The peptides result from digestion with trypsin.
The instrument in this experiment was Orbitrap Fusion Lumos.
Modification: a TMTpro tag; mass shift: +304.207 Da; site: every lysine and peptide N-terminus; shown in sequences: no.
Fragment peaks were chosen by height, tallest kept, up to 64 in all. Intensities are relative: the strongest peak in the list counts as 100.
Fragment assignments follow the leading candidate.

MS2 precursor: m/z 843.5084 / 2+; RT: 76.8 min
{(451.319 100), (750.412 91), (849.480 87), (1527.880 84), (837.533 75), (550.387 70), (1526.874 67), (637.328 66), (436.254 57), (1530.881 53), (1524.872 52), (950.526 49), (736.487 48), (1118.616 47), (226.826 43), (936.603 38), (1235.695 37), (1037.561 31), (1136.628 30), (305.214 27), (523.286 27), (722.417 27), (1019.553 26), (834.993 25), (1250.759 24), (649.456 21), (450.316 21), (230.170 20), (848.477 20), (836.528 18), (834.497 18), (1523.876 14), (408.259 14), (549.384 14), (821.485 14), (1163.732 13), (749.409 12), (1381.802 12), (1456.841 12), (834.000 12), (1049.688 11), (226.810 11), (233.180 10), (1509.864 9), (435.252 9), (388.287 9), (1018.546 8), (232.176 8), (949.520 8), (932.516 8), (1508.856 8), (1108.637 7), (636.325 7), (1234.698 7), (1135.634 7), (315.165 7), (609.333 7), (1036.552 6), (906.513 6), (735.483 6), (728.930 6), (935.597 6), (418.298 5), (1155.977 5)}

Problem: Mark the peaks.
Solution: 451.319 [y1 +K] | 550.387 [y2 +V] | 649.456 [y3 +V] | 736.487 [y4 +S] | 837.533 [y5 +T] | 936.603 [y6 +V] | 1049.688 [y7 +L] | 1163.732 [y8 +N] | 1250.759 [y9 +S] | 436.254 [b1 +M] | 523.286 [b2 +S] | 637.328 [b3 +N] | 750.412 [b4 +L] | 849.480 [b5 +V] | 950.526 [b6 +T] | 1037.561 [b7 +S] | 1136.628 [b8 +V] | 1235.695 [b9 +V] | 932.516 [b6-H2O] | 1019.553 [b7-H2O] | 1118.616 [b8-H2O] | 408.259 [a1] | 609.333 [a3] | 722.417 [a4] | 821.485 [a5] | 1108.637 [a8] | 834.497 [precursor-H2O++] | 834.993 [precursor-NH3++] | 315.165 [SNL internal] | 305.214 [intact tag]

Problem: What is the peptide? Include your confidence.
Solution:
#1 MSNLVTSVVK, very strong

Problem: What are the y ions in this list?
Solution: y1, y2, y3, y4, y5, y6, y7, y8 and y9.

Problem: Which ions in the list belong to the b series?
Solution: b1, b2, b3, b4, b5, b6, b7, b8 and b9.

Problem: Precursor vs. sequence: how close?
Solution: The calculated m/z comes out at 843.5094, for an error of -1.2 ppm.

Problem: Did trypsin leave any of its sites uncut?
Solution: Missed cleavages: none.